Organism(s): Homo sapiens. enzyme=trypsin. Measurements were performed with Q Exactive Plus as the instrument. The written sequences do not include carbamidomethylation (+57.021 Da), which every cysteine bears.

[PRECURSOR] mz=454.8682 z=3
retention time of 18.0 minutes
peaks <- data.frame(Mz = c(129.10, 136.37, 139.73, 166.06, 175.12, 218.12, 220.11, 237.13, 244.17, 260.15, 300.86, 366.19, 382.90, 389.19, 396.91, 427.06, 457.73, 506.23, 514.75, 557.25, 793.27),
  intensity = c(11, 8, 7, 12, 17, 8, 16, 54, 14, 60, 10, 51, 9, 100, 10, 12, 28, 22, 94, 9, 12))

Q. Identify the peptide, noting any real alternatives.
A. VHNNS[+79.9663]PDTSRR, confident, 99%

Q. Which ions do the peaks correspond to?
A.
* 175.12 = y1
* 237.13 = b2
* 260.15 = y4^2
* 366.19 = y6^2
* 457.73 = y8-H3PO4^2
* 514.75 = y9-H3PO4^2